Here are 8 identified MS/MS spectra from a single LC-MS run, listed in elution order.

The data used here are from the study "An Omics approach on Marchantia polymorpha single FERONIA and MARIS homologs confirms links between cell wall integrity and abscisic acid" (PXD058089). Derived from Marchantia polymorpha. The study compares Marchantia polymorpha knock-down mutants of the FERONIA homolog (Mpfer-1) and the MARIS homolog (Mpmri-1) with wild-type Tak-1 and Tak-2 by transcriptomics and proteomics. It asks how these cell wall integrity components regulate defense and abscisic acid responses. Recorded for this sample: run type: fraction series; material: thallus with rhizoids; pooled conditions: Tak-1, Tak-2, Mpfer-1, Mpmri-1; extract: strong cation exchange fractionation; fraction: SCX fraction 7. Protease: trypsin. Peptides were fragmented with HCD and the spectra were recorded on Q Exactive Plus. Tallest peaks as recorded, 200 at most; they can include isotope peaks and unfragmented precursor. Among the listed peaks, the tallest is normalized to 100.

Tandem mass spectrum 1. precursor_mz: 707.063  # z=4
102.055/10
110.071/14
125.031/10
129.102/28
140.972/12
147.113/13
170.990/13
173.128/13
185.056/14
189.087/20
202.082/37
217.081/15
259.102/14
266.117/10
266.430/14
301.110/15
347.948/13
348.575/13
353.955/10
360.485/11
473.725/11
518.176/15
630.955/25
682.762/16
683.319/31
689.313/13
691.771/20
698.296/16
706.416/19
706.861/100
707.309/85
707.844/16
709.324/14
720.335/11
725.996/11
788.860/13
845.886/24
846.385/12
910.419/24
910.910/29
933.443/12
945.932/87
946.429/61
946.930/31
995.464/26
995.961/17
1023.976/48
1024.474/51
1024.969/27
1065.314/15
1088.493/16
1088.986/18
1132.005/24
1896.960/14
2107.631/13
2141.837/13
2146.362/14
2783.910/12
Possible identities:
1. SNGSDTSEGVAENERPSSSPFGHSSSSK via the M+1 peak [very likely]
Peak labels:
m/z 147.11: y1 +K
m/z 689.31: y7
m/z 933.44: y9 +PF
m/z 788.86: y15++
m/z 845.89: y16++ +N
m/z 910.42: y17++ +E
m/z 945.93: y18++ +A
m/z 630.96: y18+++
m/z 995.46: y19++ +V
m/z 1023.98: y20++ +G
m/z 1088.49: y21++ +E
m/z 726.00: y21+++
m/z 1132.01: y22++ +S
m/z 202.08: b2 +SN
m/z 259.10: b3 +G
m/z 129.10: y1-H2O
m/z 185.06: b2-NH3
m/z 189.09: int(TS)
m/z 217.08: int(DT)
m/z 102.06: immonium E
m/z 110.07: immonium H
m/z 846.39: y16++ isotope
m/z 946.43: y18++ isotope
m/z 946.93: y18++ 2nd isotope
m/z 995.96: y19++ isotope
m/z 1024.47: y20++ isotope
m/z 1024.97: y20++ 2nd isotope
m/z 1088.99: y21++ isotope

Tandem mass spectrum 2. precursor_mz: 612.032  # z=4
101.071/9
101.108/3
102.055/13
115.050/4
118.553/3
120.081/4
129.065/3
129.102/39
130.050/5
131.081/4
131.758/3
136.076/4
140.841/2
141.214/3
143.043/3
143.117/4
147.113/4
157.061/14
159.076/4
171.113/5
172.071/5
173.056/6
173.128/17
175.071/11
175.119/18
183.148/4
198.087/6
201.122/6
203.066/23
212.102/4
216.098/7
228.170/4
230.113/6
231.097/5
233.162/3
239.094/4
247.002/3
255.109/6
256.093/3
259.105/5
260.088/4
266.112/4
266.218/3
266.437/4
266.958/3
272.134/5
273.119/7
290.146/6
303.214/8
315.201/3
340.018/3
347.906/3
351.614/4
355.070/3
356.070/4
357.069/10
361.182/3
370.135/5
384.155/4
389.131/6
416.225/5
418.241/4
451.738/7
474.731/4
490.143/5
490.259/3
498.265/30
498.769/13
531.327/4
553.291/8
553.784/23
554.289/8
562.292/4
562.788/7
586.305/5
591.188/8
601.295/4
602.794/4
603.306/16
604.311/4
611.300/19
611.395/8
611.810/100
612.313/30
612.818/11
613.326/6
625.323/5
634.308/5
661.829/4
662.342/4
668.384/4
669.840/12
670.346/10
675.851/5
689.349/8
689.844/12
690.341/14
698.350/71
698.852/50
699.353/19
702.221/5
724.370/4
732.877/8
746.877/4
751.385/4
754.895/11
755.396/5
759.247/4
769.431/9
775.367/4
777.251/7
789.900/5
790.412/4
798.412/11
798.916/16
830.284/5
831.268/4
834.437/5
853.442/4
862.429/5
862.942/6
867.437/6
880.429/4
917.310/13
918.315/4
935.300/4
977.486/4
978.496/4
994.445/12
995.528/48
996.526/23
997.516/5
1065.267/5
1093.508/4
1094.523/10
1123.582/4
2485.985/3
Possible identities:
1. SDGDDTEGASLGNTQPETHLDRK via the M+2 peak [near certain]
Peak labels:
m/z 147.11: y1 +K
m/z 303.21: y2 +R
m/z 418.24: y3 +D
m/z 531.33: y4 +L
m/z 668.38: y5 +H
m/z 769.43: y6 +T
m/z 995.53: y8 +PE
m/z 498.27: y8++
m/z 1123.58: y9 +Q
m/z 562.29: y9++
m/z 669.84: y11++ +NT
m/z 698.35: y12++ +G
m/z 754.90: y13++ +L
m/z 798.41: y14++ +S
m/z 862.43: y16++ +GA
m/z 977.49: y18++ +TE
m/z 690.34: y19+++ +D
m/z 203.07: b2 +SD
m/z 260.09: b3 +G
m/z 490.14: b5 +DD
m/z 591.19: b6 +T
m/z 777.25: b8 +EG
m/z 129.10: y1-H2O
m/z 553.29: y9-H2O++
m/z 553.78: y9-NH3++
m/z 689.35: y12-H2O++
m/z 689.84: y12-NH3++
m/z 789.90: y14-NH3++
m/z 853.44: y16-H2O++
m/z 702.22: b7-H2O
m/z 759.25: b8-H2O
m/z 830.28: b9-H2O
m/z 917.31: b10-H2O
m/z 175.07: a2
m/z 129.07: int(GA)
m/z 131.08: int(AS-CO)
m/z 143.12: int(LG-CO)
m/z 159.08: int(AS)
m/z 171.11: int(LG)
m/z 172.07: int(GN)
m/z 173.06: int(DG)
m/z 173.13: int(SL-CO)
m/z 198.09: int(NT-H2O)
m/z 201.12: int(SL)
m/z 212.10: int(TQ-H2O)
m/z 216.10: int(NT)
m/z 230.11: int(TQ)
m/z 231.10: int(TE)
m/z 255.11: int(GNT-H2O)
m/z 272.13: int(DR)
m/z 273.12: int(GNT)
m/z 389.13: int(GDDT)
m/z 101.07: immonium Q
m/z 101.11: immonium K
m/z 102.06: immonium E
m/z 498.77: y8++ isotope
m/z 554.29: y9-NH3++ isotope
m/z 670.35: y11++ isotope
m/z 698.85: y12++ isotope
m/z 699.35: y12++ 2nd isotope
m/z 755.40: y13++ isotope
m/z 798.92: y14++ isotope
m/z 918.32: b10-H2O isotope
m/z 996.53: y8 isotope

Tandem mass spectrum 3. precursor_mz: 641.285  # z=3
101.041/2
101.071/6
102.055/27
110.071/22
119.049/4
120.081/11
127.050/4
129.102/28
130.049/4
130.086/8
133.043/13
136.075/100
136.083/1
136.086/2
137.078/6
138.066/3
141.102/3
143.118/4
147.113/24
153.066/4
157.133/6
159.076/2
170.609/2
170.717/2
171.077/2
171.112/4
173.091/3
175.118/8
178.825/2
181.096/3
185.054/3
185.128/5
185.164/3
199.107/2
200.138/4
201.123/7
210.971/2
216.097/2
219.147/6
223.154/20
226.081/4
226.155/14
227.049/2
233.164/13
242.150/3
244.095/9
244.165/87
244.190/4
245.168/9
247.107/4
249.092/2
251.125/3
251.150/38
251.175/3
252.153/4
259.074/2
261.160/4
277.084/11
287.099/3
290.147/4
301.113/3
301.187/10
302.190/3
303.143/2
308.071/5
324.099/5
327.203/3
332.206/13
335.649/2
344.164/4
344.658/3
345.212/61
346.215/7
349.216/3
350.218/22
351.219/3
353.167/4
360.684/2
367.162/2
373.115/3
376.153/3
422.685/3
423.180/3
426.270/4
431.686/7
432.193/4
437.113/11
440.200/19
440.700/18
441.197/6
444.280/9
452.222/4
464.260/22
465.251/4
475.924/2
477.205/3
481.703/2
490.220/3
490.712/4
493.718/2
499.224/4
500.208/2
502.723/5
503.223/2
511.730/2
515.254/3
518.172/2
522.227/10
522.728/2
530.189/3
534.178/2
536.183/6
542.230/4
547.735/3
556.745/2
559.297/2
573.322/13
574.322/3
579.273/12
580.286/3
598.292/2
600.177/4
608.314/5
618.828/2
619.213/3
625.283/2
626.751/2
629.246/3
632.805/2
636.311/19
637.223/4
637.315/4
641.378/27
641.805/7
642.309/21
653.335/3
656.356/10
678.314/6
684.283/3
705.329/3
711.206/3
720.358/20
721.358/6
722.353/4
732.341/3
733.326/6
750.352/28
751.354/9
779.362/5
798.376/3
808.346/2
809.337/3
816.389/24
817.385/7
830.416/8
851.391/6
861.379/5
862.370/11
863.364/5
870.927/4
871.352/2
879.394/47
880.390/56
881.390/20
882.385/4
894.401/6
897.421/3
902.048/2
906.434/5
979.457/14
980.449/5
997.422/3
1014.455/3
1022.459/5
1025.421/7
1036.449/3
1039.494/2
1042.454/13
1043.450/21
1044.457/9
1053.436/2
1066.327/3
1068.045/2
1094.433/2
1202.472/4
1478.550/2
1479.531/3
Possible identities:
1. HLVNN[Deamidated]GNEYC[Carbamidomethyl]M[Oxidation]EVTPK [very likely]
Peak labels:
m/z 147.11: y1 +K
m/z 244.17: y2 +P
m/z 345.21: y3 +T
m/z 444.28: y4 +V
m/z 573.32: y5 +E
m/z 720.36: y6 +M[Oxidation]
m/z 360.68: y6++
m/z 880.39: y7 +C[Carbamidomethyl]
m/z 1043.45: y8 +Y
m/z 522.23: y8++
m/z 251.15: b2 +HL
m/z 350.22: b3 +V
m/z 464.26: b4 +N
m/z 290.15: b5++ +N[Deamidated]
m/z 636.31: b6 +G
m/z 750.35: b7 +N
m/z 879.39: b8 +E
m/z 440.20: b8++
m/z 1042.45: b9 +Y
m/z 1478.55: b12 +C[Carbamidomethyl]M[Oxidation]E
m/z 129.10: y1-H2O
m/z 130.09: y1-NH3
m/z 226.16: y2-H2O
m/z 327.20: y3-H2O
m/z 426.27: y4-H2O
m/z 656.36: y6-CH4SO
m/z 816.39: y7-CH4SO
m/z 979.46: y8-CH4SO
m/z 332.21: b3-H2O
m/z 732.34: b7-H2O
m/z 733.33: b7-NH3
m/z 367.16: b7-NH3++
m/z 861.38: b8-H2O
m/z 862.37: b8-NH3
m/z 431.69: b8-NH3++
m/z 1025.42: b9-NH3
m/z 223.15: a2
m/z 608.31: a6
m/z 722.35: a7
m/z 1014.46: a9
m/z 171.11: int(TP-CO)
m/z 181.10: int(TP-H2O)
m/z 199.11: int(TP)
m/z 201.12: int(VT)
m/z 259.07: int(M[Oxidation]E-H2O)
m/z 277.08: int(M[Oxidation]E)
m/z 287.10: int(NN[Deamidated]G)
m/z 301.11: int(GNE)
m/z 308.07: int(C[Carbamidomethyl]M[Oxidation])
m/z 324.10: int(YC[Carbamidomethyl])
m/z 376.15: int(M[Oxidation]EV)
m/z 437.11: int(C[Carbamidomethyl]M[Oxidation]E)
m/z 536.18: int(C[Carbamidomethyl]M[Oxidation]EV)
m/z 600.18: int(EYC[Carbamidomethyl]M[Oxidation])
m/z 102.06: immonium E
m/z 110.07: immonium H
m/z 133.04: immonium C(cam)
m/z 136.08: immonium Y
m/z 137.08: immonium Y isotope
m/z 245.17: y2 isotope
m/z 252.15: b2 isotope
m/z 346.22: y3 isotope
m/z 351.22: b3 isotope
m/z 440.70: b8++ isotope
m/z 441.20: b8++ 2nd isotope
m/z 522.73: y8++ isotope
m/z 574.32: y5 isotope
m/z 637.32: b6 isotope
m/z 721.36: y6 isotope
m/z 751.35: b7 isotope
m/z 817.39: y7-CH4SO isotope
m/z 881.39: y7 isotope
m/z 1044.46: y8 isotope

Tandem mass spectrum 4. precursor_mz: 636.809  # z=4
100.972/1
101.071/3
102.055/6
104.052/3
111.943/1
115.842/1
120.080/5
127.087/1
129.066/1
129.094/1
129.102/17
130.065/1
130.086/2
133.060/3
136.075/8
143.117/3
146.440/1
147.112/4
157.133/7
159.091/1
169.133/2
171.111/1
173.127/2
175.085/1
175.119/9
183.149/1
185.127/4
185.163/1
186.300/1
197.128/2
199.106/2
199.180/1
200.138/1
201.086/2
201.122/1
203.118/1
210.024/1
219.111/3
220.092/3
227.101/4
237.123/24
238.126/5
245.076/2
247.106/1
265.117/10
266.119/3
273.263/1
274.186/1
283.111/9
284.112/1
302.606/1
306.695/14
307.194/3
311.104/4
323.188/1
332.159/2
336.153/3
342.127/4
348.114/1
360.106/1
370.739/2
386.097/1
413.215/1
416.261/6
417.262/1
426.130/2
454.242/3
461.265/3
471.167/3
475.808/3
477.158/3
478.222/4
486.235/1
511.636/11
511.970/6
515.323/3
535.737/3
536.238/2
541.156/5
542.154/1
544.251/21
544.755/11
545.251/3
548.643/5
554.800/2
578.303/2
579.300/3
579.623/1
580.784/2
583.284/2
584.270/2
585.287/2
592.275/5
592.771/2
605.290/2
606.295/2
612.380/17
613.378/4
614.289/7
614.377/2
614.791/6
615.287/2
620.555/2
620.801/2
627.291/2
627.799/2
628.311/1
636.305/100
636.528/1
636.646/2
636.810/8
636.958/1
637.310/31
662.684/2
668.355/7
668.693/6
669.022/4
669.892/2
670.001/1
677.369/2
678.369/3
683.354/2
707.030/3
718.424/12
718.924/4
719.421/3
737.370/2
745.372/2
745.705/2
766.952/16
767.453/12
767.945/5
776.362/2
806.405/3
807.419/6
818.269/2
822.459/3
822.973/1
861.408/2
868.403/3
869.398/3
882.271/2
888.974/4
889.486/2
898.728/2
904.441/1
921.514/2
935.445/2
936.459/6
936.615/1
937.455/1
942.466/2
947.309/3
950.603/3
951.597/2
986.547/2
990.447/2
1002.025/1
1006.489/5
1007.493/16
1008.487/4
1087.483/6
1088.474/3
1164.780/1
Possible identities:
1. M[Oxidation]YDDPEDEPPMKEPLKPVAAVR via the M+1 peak [near certain]
Peak labels:
m/z 175.12: y1 +R
m/z 274.19: y2 +V
m/z 416.26: y4 +AA
m/z 515.32: y5 +V
m/z 612.38: y6 +P
m/z 306.70: y6++
m/z 370.74: y7++ +K
m/z 950.60: y9 +PL
m/z 475.81: y9++
m/z 669.89: y12++ +MKE
m/z 718.42: y13++ +P
m/z 766.95: y14++ +P
m/z 511.64: y14+++
m/z 888.97: y16++ +DE
m/z 1002.03: y18++ +PE
m/z 668.36: y18+++
m/z 311.10: b2 +M[Oxidation]Y
m/z 426.13: b3 +D
m/z 541.16: b4 +D
m/z 882.27: b7 +PED
m/z 822.46: y15-H2O++
m/z 822.97: y15-NH3++
m/z 247.11: b2-CH4SO
m/z 477.16: b4-CH4SO
m/z 283.11: a2
m/z 620.56: precursor-CH4SO++++
m/z 342.13: int(DPE)
m/z 454.24: int(PPMK)
m/z 471.17: int(PEDE)
m/z 486.24: int(PMKE)
m/z 583.28: int(PPMKE)
m/z 102.06: immonium E
m/z 104.05: immonium M
m/z 136.08: immonium Y
m/z 284.11: a2 isotope
m/z 307.19: y6++ isotope
m/z 417.26: y4 isotope
m/z 511.97: y14+++ isotope
m/z 542.15: b4 isotope
m/z 613.38: y6 isotope
m/z 614.38: y6 2nd isotope
m/z 620.80: precursor-CH4SO++++ isotope
m/z 668.69: y18+++ isotope
m/z 669.02: y18+++ 2nd isotope
m/z 718.92: y13++ isotope
m/z 719.42: y13++ 2nd isotope
m/z 767.45: y14++ isotope

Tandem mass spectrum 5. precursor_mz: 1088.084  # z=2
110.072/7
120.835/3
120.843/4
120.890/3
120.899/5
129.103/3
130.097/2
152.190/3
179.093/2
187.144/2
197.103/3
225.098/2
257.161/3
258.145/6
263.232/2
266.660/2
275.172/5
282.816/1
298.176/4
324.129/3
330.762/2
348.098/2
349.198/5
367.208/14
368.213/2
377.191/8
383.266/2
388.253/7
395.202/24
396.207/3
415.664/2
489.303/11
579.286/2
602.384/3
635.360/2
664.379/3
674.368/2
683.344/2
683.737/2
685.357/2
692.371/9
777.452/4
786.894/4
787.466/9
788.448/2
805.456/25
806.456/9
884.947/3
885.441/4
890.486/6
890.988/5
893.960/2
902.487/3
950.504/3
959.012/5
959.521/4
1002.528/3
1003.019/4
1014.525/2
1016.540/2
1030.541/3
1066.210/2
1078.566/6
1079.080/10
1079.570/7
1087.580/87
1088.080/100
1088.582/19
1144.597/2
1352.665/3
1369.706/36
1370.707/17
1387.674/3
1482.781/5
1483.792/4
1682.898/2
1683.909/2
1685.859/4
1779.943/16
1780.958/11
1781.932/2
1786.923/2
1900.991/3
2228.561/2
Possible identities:
1. VASHPSLLPNQQDNALTLQK via the M+1 peak [near certain]
Peak labels:
m/z 275.17: y2 +QK
m/z 388.25: y3 +L
m/z 489.30: y4 +T
m/z 602.38: y5 +L
m/z 787.47: y7 +NA
m/z 902.49: y8 +D
m/z 1030.54: y9 +Q
m/z 1369.71: y12 +PNQ
m/z 685.36: y12++
m/z 1482.78: y13 +L
m/z 1682.90: y15 +SL
m/z 1779.94: y16 +P
m/z 890.49: y16++
m/z 959.01: y17++ +H
m/z 1002.53: y18++ +S
m/z 258.15: b3 +VAS
m/z 395.20: b4 +H
m/z 579.29: b6 +PS
m/z 692.37: b7 +L
m/z 805.46: b8 +L
m/z 1016.54: b10 +PN
m/z 1144.60: b11 +Q
m/z 1387.67: b13 +QD
m/z 786.89: b15++ +NA
m/z 1685.86: b16 +L
m/z 1786.92: b17 +T
m/z 893.96: b17++
m/z 950.50: b18++ +L
m/z 1014.53: b19++ +Q
m/z 129.10: y1-H2O
m/z 257.16: y2-H2O
m/z 1352.67: y12-NH3
m/z 377.19: b4-H2O
m/z 674.37: b7-H2O
m/z 884.95: b17-H2O++
m/z 885.44: b17-NH3++
m/z 367.21: a4
m/z 664.38: a7
m/z 1078.57: precursor-H2O++
m/z 1079.08: precursor-NH3++
m/z 1087.58: precursor++
m/z 197.10: int(SH-CO)
m/z 225.10: int(SH)
m/z 298.18: int(PSL)
m/z 110.07: immonium H
m/z 368.21: a4 isotope
m/z 396.21: b4 isotope
m/z 806.46: b8 isotope
m/z 890.99: y16++ isotope
m/z 959.52: y17++ isotope
m/z 1088.08: precursor++ isotope
m/z 1088.58: precursor++ 2nd isotope
m/z 1370.71: y12 isotope
m/z 1483.79: y13 isotope
m/z 1683.91: y15 isotope
m/z 1780.96: y16 isotope

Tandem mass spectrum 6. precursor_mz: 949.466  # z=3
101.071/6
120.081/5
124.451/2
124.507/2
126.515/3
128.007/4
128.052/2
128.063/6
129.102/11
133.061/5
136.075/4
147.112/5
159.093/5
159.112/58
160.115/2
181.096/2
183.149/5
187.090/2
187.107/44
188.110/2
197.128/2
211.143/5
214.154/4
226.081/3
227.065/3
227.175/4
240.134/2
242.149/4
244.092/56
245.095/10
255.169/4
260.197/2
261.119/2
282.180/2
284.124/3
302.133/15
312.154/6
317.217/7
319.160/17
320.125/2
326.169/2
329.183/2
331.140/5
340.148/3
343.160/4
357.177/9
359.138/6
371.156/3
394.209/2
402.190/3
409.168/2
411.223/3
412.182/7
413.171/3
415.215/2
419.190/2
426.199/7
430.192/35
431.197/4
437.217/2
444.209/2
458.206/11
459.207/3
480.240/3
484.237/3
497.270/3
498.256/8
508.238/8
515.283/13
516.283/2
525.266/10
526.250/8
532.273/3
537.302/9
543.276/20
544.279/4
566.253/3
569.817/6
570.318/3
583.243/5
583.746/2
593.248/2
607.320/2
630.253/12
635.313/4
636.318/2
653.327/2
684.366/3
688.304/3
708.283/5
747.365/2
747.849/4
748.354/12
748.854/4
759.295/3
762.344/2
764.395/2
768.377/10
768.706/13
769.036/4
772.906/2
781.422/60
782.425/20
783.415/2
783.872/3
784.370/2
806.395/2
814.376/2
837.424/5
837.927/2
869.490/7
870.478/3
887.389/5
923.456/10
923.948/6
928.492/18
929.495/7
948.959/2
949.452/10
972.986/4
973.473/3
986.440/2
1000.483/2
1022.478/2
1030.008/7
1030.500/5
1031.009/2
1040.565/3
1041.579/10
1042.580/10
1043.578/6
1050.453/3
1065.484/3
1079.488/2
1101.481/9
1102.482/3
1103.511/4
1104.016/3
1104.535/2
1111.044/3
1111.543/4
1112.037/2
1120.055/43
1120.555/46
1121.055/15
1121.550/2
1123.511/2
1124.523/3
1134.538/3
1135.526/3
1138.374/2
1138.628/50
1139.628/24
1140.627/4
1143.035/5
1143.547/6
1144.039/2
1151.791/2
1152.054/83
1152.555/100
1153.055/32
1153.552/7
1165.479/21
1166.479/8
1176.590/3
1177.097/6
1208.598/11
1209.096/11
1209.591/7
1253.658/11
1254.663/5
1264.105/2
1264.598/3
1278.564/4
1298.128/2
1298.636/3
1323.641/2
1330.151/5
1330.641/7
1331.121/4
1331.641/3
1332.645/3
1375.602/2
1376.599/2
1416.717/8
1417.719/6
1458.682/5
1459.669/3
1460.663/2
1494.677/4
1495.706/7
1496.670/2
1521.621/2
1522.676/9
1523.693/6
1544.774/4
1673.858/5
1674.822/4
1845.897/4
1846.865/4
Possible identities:
1. SVDQLPM[Oxidation]NVGDEKYDPLFPFGYGLK via the M+1 peak [near certain]
Peak labels:
m/z 147.11: y1 +K
m/z 260.20: y2 +L
m/z 317.22: y3 +G
m/z 159.11: y3++
m/z 537.30: y5 +GY
m/z 684.37: y6 +F
m/z 781.42: y7 +P
m/z 928.49: y8 +F
m/z 1041.58: y9 +L
m/z 1138.63: y10 +P
m/z 569.82: y10++
m/z 1253.66: y11 +D
m/z 1416.72: y12 +Y
m/z 772.91: y13++ +K
m/z 1673.86: y14 +E
m/z 837.42: y14++
m/z 1845.90: y16 +GD
m/z 923.46: y16++
m/z 972.99: y17++ +V
m/z 1030.01: y18++ +N
m/z 1152.05: y20++ +PM[Oxidation]
m/z 1208.60: y21++ +L
m/z 1330.15: y23++ +DQ
m/z 187.11: b2 +SV
m/z 302.13: b3 +D
m/z 430.19: b4 +Q
m/z 543.28: b5 +L
m/z 1000.48: b9
m/z 129.10: y1-H2O
m/z 764.40: y7-NH3
m/z 1120.06: y20-CH4SO++
m/z 1143.04: y20-H2O++
m/z 1176.59: y21-CH4SO++
m/z 1264.11: y22-NH3++
m/z 284.12: b3-H2O
m/z 412.18: b4-H2O
m/z 413.17: b4-NH3
m/z 525.27: b5-H2O
m/z 526.25: b5-NH3
m/z 515.28: a5
m/z 183.15: int(LP-CO)
m/z 211.14: int(LP)
m/z 214.15: int(QL-CO)
m/z 242.15: int(QL)
m/z 244.09: int(DQ)
m/z 245.10: int(PM[Oxidation])
m/z 326.17: int(DPL)
m/z 343.16: int(VDQ)
m/z 357.18: int(DQL)
m/z 359.14: int(PM[Oxidation]N)
m/z 458.21: int(PM[Oxidation]NV)
m/z 630.25: int(PM[Oxidation]NVGD)
m/z 635.31: int(PFGYGL)
m/z 101.07: immonium Q
m/z 120.08: immonium F
m/z 136.08: immonium Y
m/z 188.11: b2 isotope
m/z 431.20: b4 isotope
m/z 459.21: int(PM[Oxidation]NV) isotope
m/z 516.28: a5 isotope
m/z 544.28: b5 isotope
m/z 570.32: y10++ isotope
m/z 636.32: int(PFGYGL) isotope
m/z 782.43: y7 isotope
m/z 837.93: y14++ isotope
m/z 929.50: y8 isotope
m/z 1042.58: y9 isotope
m/z 1043.58: y9 2nd isotope
m/z 1120.56: y20-CH4SO++ isotope
m/z 1121.06: y20-CH4SO++ 2nd isotope
m/z 1121.55: y20-CH4SO++ 3rd isotope
m/z 1139.63: y10 isotope
m/z 1140.63: y10 2nd isotope
m/z 1143.55: y20-H2O++ isotope
m/z 1144.04: y20-H2O++ 2nd isotope
m/z 1152.56: y20++ isotope
m/z 1153.06: y20++ 2nd isotope
m/z 1153.55: y20++ 3rd isotope
m/z 1177.10: y21-CH4SO++ isotope
m/z 1209.10: y21++ isotope
m/z 1209.59: y21++ 2nd isotope
m/z 1254.66: y11 isotope
m/z 1264.60: y22-NH3++ isotope
m/z 1330.64: y23++ isotope
m/z 1417.72: y12 isotope

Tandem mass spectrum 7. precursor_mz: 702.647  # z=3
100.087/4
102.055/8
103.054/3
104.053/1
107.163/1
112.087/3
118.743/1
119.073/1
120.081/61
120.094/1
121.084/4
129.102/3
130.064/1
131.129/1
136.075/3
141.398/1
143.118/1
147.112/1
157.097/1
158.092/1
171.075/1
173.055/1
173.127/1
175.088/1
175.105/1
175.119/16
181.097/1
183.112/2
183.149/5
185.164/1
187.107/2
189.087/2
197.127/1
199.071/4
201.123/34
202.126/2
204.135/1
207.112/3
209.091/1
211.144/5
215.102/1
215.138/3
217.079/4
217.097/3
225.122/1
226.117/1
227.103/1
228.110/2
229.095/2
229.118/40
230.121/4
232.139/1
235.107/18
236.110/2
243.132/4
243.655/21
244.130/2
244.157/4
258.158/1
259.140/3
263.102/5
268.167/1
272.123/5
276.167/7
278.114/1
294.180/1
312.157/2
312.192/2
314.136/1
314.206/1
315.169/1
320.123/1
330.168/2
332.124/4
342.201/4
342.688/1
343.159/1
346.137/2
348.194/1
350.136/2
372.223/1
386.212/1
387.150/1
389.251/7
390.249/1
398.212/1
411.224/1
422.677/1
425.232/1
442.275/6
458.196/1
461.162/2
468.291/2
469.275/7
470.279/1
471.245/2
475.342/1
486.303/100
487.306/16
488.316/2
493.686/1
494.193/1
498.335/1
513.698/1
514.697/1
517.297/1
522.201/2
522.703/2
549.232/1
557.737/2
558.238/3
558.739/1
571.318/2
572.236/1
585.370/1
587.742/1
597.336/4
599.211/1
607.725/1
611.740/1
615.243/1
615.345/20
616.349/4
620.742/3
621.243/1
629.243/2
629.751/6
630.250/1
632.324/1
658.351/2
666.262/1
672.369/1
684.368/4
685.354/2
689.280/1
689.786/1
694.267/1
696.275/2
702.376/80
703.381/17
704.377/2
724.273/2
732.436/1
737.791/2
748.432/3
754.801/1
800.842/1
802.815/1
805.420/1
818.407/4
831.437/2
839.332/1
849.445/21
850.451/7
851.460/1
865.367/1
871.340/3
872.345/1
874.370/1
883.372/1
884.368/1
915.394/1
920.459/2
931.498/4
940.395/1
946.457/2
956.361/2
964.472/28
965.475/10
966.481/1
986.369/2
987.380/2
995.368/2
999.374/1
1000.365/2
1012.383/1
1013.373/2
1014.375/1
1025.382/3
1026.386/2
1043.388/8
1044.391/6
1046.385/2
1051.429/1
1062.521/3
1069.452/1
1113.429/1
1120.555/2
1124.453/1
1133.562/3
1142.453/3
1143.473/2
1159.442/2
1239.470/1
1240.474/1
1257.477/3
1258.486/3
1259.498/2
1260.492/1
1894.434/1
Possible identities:
1. VEIESLFDGVDFSEPLTR and an iron(III) ion in place of three protons (+52.911 Da), position not fixed by the fragments [very likely]
Peak labels:
m/z 175.12: y1 +R
m/z 276.17: y2 +T
m/z 389.25: y3 +L
m/z 486.30: y4 +P
m/z 243.66: y4++
m/z 615.35: y5 +E
m/z 849.45: y7 +FS
m/z 964.47: y8 +D
m/z 1120.56: y10 +GV
m/z 229.12: b2 +VE
m/z 342.20: b3 +I
m/z 724.27: b6 +E[Cation:Fe]SL
m/z 871.34: b7 +F
m/z 986.37: b8 +D
m/z 1043.39: b9 +G
m/z 1142.45: b10 +V
m/z 1257.48: b11 +D
m/z 158.09: y1-NH3
m/z 258.16: y2-H2O
m/z 259.14: y2-NH3
m/z 372.22: y3-NH3
m/z 468.29: y4-H2O
m/z 469.28: y4-NH3
m/z 597.34: y5-H2O
m/z 684.37: y6-H2O
m/z 685.35: y6-NH3
m/z 342.69: y6-H2O++
m/z 831.44: y7-H2O
m/z 946.46: y8-H2O
m/z 1025.38: b9-H2O
m/z 1124.45: b10-H2O
m/z 1239.47: b11-H2O
m/z 201.12: a2
m/z 314.21: a3
m/z 696.28: a6
m/z 129.10: int(GV-CO)
m/z 157.10: int(GV)
m/z 173.06: int(DG)
m/z 183.15: int(PL-CO)
m/z 187.11: int(VD-CO)
m/z 197.13: int(LT-H2O)
m/z 207.11: int(FS-CO)
m/z 209.09: int(EP-H2O)
m/z 211.14: int(PL)
m/z 215.10: int(VD)
m/z 215.14: int(LT)
m/z 217.10: int(FS-H2O)
m/z 225.12: int(EI-H2O)
m/z 227.10: int(EP)
m/z 235.11: int(FS)
m/z 243.13: int(EI)
m/z 263.10: int(FD)
m/z 272.12: int(DGV)
m/z 294.18: int(PLT-H2O)
m/z 312.19: int(PLT)
m/z 314.14: int(SEP)
m/z 320.12: int(FDG)
m/z 332.12: int(DFS-H2O)
m/z 348.19: int(SLF)
m/z 350.14: int(DFS)
m/z 387.15: int(DGVD)
m/z 102.06: immonium E
m/z 112.09: immonium R-NH3
m/z 120.08: immonium F
m/z 121.08: immonium F isotope
m/z 202.13: a2 isotope
m/z 230.12: b2 isotope
m/z 236.11: int(FS) isotope
m/z 244.16: y4++ isotope
m/z 470.28: y4-NH3 isotope
m/z 487.31: y4 isotope
m/z 616.35: y5 isotope
m/z 850.45: y7 isotope
m/z 851.46: y7 2nd isotope
m/z 872.35: b7 isotope
m/z 965.48: y8 isotope
m/z 966.48: y8 2nd isotope
m/z 987.38: b8 isotope
m/z 1026.39: b9-H2O isotope
m/z 1044.39: b9 isotope
m/z 1240.47: b11-H2O isotope
m/z 1258.49: b11 isotope
m/z 1259.50: b11 2nd isotope
m/z 1260.49: b11 3rd isotope

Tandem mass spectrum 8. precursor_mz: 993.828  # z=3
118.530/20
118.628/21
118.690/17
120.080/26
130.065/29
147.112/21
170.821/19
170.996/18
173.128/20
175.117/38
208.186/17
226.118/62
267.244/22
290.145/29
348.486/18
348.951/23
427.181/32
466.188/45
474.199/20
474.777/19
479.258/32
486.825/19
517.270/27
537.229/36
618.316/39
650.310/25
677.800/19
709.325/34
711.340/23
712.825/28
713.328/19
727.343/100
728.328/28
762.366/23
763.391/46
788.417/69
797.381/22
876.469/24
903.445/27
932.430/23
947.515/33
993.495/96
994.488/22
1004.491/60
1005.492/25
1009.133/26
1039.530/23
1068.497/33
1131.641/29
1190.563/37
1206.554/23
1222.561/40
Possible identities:
1. GVSVTNTPDVLTDC[Carbamidomethyl]TADTALALLLAC[Carbamidomethyl]MR via the M+1 peak [very likely]
Peak labels:
m/z 175.12: y1 +R
m/z 466.19: y3 +C[Carbamidomethyl]M
m/z 537.23: y4 +A
m/z 650.31: y5 +L
m/z 763.39: y6 +L
m/z 876.47: y7 +L
m/z 947.52: y8 +A
m/z 1131.64: y10 +AL
m/z 226.12: b3-H2O
m/z 993.50: precursor+++